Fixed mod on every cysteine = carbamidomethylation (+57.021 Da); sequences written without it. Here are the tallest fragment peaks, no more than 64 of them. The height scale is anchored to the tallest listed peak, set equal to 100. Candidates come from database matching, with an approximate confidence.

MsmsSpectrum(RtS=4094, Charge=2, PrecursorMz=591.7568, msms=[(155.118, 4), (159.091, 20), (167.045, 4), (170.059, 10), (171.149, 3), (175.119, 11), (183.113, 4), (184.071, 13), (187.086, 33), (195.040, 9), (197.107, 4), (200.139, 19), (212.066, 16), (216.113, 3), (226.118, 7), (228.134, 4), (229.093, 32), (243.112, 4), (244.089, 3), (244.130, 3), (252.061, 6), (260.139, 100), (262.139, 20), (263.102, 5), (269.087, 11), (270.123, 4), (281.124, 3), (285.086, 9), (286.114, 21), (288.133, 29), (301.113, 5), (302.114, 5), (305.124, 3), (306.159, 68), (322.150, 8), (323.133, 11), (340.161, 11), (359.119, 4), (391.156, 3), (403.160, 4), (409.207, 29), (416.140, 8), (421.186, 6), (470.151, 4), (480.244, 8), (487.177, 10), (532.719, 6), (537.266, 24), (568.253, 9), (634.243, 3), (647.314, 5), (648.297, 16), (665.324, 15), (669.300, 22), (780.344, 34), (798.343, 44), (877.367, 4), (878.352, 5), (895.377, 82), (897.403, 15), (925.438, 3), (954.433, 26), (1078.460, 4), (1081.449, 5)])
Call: TWDDQGAFDK
Match confidence: very strong
Next best: none close
Modifications: none; Precursor mass error: +0.1 ppm; From protein: Phosphoenolpyruvate carboxykinase (ATP) (pckA, Q5LVJ2); Position in protein: 493-502; Protein's organism: Ruegeria pomeroyi; Precursor neutral mass: 1181.499 Da; Residues the ladder does not order: D9-K10
Matched peaks: 159.091 is imm(W); 244.130 is y2-H2O; 260.139 is a2; 262.139 is y2; 263.102 is int(FD); 270.123 is b2-H2O; 288.133 is b2; 301.113 is int(DQG); 302.114 is int(WD); 359.119 is int(DDQ); 403.160 is b3; 409.207 is y3; 416.140 is int(DDQG); 480.244 is y4; 532.719 is y9-NH3++; 537.266 is y5; 647.314 is y6-H2O; 648.297 is y6-NH3; 665.324 is y6; 780.344 is y7; 877.367 is y8-H2O; 878.352 is y8-NH3; 895.377 is y8; 1081.449 is y9

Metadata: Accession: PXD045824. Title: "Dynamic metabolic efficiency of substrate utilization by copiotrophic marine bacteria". The study's record names Alteromonas macleodii and Ruegeria pomeroyi DSS-3. The sample: strain: DSS-3; material: cells; medium: acetate. Proteins were subjected to digestion with trypsin. Instrument of acquisition: Orbitrap Fusion.